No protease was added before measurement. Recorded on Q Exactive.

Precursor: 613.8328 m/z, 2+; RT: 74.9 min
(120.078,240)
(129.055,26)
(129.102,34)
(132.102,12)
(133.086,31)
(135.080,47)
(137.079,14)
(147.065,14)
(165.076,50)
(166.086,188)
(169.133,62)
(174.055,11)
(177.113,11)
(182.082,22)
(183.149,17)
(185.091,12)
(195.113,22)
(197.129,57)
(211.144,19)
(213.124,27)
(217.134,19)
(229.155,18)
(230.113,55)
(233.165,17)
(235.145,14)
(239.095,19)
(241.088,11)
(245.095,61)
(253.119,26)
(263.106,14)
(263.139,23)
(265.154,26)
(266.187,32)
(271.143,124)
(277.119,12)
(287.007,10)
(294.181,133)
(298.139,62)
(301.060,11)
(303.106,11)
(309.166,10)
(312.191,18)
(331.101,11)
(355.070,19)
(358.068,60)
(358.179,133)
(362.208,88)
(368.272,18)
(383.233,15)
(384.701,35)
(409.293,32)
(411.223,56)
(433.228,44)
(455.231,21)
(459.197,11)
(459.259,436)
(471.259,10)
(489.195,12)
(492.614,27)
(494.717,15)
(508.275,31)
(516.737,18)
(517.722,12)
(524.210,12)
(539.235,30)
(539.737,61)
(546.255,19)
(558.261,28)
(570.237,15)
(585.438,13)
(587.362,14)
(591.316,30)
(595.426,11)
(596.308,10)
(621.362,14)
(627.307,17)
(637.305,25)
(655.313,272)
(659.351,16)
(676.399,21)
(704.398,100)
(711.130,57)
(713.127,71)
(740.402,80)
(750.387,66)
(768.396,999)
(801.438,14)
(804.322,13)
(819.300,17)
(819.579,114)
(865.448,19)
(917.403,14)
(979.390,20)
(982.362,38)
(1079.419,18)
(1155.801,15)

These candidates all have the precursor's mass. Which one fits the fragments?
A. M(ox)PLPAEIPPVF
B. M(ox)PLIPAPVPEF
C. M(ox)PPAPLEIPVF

Answer: A (M(ox)PLPAEIPPVF).

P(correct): 99%
Annotated peaks: 166.09 is y1; 169.13 is int PV-CO; 183.15 is int PL-CO; 195.11 is int PP; 197.13 is int PV; 211.14 is int PL; 245.10 is b2; 265.15 is y2; 294.18 is b3-CH4SO; 298.14 is int PAE; 358.18 is b3; 362.21 is y3; 411.22 is int LPAE; 455.23 is b4; 459.26 is y4; 508.28 is int PLPAE; 591.32 is b6-CH4SO; 621.36 is int PLPAEI; 637.31 is b6-H2O; 655.31 is b6; 704.40 is b7-CH4SO; 740.40 is a7; 750.39 is b7-H2O; 768.40 is b7; 865.45 is b8